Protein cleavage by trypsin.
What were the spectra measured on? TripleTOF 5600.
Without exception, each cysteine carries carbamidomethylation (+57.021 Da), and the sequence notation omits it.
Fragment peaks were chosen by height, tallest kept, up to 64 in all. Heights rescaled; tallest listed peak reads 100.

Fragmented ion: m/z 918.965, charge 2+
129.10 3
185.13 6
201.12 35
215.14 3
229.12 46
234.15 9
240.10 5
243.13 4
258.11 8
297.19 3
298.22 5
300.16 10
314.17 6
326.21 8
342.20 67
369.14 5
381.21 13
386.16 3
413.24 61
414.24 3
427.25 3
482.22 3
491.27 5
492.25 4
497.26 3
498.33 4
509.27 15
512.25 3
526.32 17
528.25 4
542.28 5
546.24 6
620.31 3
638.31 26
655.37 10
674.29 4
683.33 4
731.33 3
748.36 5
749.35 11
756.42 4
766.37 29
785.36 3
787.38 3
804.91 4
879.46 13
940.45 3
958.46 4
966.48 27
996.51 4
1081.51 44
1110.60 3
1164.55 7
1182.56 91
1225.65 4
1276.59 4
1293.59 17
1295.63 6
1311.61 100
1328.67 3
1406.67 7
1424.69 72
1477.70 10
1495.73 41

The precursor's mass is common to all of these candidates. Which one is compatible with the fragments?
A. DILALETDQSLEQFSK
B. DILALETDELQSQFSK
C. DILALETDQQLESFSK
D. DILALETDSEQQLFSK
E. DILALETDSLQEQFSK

E
Matching b and y ions: 19 for A, 18 for B, 16 for C, 18 for D and 22 for E.

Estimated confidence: 0.99
Fragment annotation: 129.10 -> y1-H2O, 185.13 -> int LA, 201.12 -> a2, 229.12 -> b2, 234.15 -> y2, 240.10 -> int QE-H2O, 258.11 -> int QE, 314.17 -> int ALE, 342.20 -> b3, 381.21 -> y3, 386.16 -> int QEQ, 413.24 -> b4, 427.25 -> int LALE, 491.27 -> y4-H2O, 492.25 -> y4-NH3, 498.33 -> a5, 509.27 -> y4, 526.32 -> b5, 620.31 -> y5-H2O, 638.31 -> y5, 655.37 -> b6, 748.36 -> y13++, 749.35 -> y6-NH3, 756.42 -> b7, 766.37 -> y6, 804.91 -> y14++, 879.46 -> y7, 940.45 -> b9-H2O, 958.46 -> b9, 966.48 -> y8, 1081.51 -> y9, 1164.55 -> y10-H2O, 1182.56 -> y10, 1293.59 -> y11-H2O, 1311.61 -> y11, 1328.67 -> b12, 1406.67 -> y12-H2O, 1424.69 -> y12, 1477.70 -> y13-H2O, 1495.73 -> y13